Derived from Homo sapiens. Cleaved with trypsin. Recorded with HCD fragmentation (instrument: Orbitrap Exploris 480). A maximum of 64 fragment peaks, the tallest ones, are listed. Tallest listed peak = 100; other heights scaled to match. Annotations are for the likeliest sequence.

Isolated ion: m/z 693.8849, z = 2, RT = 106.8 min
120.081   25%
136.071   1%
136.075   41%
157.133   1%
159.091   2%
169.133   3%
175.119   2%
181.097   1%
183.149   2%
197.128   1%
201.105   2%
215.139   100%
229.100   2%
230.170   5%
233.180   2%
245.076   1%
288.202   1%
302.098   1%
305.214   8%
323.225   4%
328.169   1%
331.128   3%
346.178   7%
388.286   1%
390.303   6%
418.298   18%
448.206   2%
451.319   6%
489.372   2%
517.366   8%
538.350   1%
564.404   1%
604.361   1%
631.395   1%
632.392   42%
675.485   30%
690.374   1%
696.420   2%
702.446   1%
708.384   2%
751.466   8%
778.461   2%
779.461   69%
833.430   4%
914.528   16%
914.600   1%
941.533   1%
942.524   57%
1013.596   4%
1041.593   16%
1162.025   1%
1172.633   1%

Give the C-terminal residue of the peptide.
V = valine.

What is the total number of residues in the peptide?
9 residues long.

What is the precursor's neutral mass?
That works out to 1385.755 Da: (m/z − 1.00728) × 2.

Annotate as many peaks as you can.
F immonium (120.081) | Y immonium (136.075) | y2-18 (197.128) | internal-MP-28 (201.105) | y2 (215.139) | internal-MP (229.100) | cleaved tag (305.214) | y3-18 (328.169) | y3 (346.178) | a1 (390.303) | b1 (418.298) | a2 (489.372) | b2 (517.366) | b3 (632.392) | a4 (751.466) | b4 (779.461) | a5 (914.528) | b5 (942.524) | a6 (1013.596) | b6 (1041.593) | b7 (1172.633)

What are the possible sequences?
(+304.21)-LVDFYVMPV
Match probability: 0.99

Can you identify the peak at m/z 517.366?
The m/z 517.366 peak is b2, meaning the first 2 residues (LV), charge 1+.

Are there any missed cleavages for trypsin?
Zero.